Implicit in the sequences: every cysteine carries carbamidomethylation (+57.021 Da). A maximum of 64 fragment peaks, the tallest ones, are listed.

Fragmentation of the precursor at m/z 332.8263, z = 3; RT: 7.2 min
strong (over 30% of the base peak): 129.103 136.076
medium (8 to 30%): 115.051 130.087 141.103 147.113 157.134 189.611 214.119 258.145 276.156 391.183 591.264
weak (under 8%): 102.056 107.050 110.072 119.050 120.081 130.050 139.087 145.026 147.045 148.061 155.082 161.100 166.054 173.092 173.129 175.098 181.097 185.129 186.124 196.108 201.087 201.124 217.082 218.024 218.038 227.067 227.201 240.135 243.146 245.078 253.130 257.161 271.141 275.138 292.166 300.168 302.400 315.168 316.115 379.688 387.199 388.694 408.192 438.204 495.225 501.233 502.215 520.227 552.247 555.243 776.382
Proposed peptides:
1) YK(+114.04)AEDEK (0.99)
Mods: a diglycine remnant of ubiquitin on K2
Calculated mass: 995.4560 Da
Precursor mass error: +1.1 ppm
Explained intensity: 61%
Bond coverage: 5 of 6
From protein: Heat shock cognate 71 kDa protein (HSPA8, P11142)
Location: 525-531
Organism: Homo sapiens
Order taken from the database: Y1-K2
Peak annotations: 102.056 [immonium E] | 129.103 [y1-H2O] | 130.087 [y1-NH3] | 136.076 [immonium Y] | 147.113 [y1] | 173.092 [int AE-CO] | 201.087 [int AE] | 217.082 [int ED-CO] | 227.067 [int ED-H2O] | 245.078 [int ED] | 258.145 [y2-H2O] | 276.156 [y2] | 316.115 [int AED] | 391.183 [y3] | 502.215 [y4-H2O] | 520.227 [y4] | 591.264 [y5]

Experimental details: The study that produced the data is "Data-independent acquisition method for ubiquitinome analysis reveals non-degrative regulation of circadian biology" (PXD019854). Species of origin: Homo sapiens. The study develops a data-independent acquisition workflow for antibody-enriched diGly (ubiquitin remnant) peptides and applies it to TNF signaling and the circadian ubiquitinome in human cell lines. Recorded for this sample: strain: U2OS; material: cells; treatment: MG132 (proteasome inhibitor); dose: 10 µM; time: 4 h; medium: DMEM with 10% fetal bovine serum; extract: diGly (K-ε-GG) antibody enrichment; fraction: pool P2. The enzyme used for digestion was trypsin. Fragmentation by HCD; spectra measured on Q Exactive.